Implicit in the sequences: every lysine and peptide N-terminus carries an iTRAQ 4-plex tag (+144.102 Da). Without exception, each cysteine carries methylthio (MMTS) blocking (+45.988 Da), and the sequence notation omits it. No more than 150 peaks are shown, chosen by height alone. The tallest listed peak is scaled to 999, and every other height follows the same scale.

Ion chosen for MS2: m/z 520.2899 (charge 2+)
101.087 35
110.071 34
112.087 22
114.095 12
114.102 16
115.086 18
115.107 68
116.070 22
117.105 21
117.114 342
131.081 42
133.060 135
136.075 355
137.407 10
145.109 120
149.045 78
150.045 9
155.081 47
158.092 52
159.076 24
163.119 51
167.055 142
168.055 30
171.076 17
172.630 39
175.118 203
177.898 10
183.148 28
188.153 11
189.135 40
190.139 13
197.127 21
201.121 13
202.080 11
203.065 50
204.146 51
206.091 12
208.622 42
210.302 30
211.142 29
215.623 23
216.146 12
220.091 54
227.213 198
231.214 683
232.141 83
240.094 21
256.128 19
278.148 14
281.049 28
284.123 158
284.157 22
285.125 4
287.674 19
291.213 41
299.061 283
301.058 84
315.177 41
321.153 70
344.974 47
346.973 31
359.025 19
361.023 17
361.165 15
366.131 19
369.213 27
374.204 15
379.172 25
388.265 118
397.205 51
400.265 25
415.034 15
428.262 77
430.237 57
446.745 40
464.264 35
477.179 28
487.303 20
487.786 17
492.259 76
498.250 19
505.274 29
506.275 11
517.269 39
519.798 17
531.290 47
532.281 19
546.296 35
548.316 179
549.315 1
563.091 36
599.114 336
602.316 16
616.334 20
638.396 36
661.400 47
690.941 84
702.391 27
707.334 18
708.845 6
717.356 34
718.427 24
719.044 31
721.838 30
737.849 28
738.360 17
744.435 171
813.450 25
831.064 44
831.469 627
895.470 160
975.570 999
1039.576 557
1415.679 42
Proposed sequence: SM(+15.99)LPIYR (95%)
Mods: oxidation on M2
Elemental formula: C44[13C]3H78N11[15N]O12S
Share of listed intensity explained: 25%
Bonds covered: 5 of 6
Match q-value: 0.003
Order taken from the database: P4-I5
What each peak is:
112.087	Imm-R-NH3
114.102	reporter ion
115.107	reporter ion
117.105	reporter ion
117.114	reporter ion
136.075	Imm-Y
145.109	intact tag
158.092	y1-NH3+
175.118	y1+
204.146	a1+
232.141	b1+
315.177	b2-CH4SO+
321.153	y2-NH3+
361.165	b2-H2O+
379.172	b2+
428.262	b3-CH4SO+
464.264	a3+
492.259	b3+
531.290	y4-NH3+
548.316	y4+
549.315	y4+ M+1
638.396	b5-CH4SO+
661.400	y5+
702.391	b5+
744.435	y6-CH4SO+

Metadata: Species listed for the study: Triticum aestivum and Triticum turgidum subsp. durum. Flour extracted with 50% 1-propanol/Tris/DTT (total extractable protein), acetone precipitation, trypsin digestion, iTRAQ 4-plex labelling, high-pH RP fractionation into 12 fractions, nanoLC on PepMap C18 with Q Exactive HF DDA. Sample conditions: material: wholemeal flour (grain); extract: total extractable protein (50% 1-propanol, Tris-HCl, DTT), tryptic peptides; itraq mix: control cultivar (114, 116) and ATI-silenced line (115, 117). The proteins had been digested by trypsin. The experiment used Q Exactive HF as its mass spectrometer.